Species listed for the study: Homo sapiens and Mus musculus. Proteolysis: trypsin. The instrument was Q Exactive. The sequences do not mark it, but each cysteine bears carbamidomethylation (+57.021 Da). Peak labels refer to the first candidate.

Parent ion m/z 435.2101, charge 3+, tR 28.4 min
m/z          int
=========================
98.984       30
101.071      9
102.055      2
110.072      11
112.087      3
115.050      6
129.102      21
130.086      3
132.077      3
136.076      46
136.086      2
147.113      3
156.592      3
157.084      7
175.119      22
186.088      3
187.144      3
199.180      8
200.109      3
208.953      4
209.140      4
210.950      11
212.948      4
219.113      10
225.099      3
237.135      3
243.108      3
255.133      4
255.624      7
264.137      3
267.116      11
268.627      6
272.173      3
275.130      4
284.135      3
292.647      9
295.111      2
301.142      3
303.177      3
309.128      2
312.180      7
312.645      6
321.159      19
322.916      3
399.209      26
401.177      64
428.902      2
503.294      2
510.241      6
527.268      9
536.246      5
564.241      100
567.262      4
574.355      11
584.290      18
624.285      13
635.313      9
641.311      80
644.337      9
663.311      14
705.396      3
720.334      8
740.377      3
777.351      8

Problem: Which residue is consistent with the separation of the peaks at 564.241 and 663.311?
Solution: Between the peaks lies a gap of 99.070, matching valine (V), for which the residue mass is 99.068.

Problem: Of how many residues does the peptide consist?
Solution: 11 residues in total.

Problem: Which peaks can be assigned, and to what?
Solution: 175.12 is y1 +R | 312.18 is y2 +H | 156.59 is y2 2+ | 399.21 is y3 +S | 200.11 is y3 2+ | 527.27 is y4 +Q | 264.14 is y4 2+ | 584.29 is y5 +G | 292.65 is y5 2+ | 641.31 is y6 +G | 321.16 is y6 2+ | 740.38 is y7 +V | 401.18 is b3 +RED | 564.24 is b4 +Y | 663.31 is b5 +V | 720.33 is b6 +G | 777.35 is b7 +G | 510.24 is y4-NH3 | 255.13 is y4-H2O 2+ | 255.62 is y4-NH3 2+ | 567.26 is y5-NH3 | 284.14 is y5-NH3 2+ | 624.29 is y6-NH3 | 312.65 is y6-NH3 2+ | 536.25 is a4 | 635.31 is a5 | 115.05 is int GG | 186.09 is int GQ | 225.10 is int SH | 243.11 is int GGQ | 101.07 is immonium Q | 102.06 is immonium E | 110.07 is immonium H | 112.09 is immonium R-NH3 | 136.08 is immonium Y

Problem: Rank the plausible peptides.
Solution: REDYVGGQSHR
Assignment confidence: 99%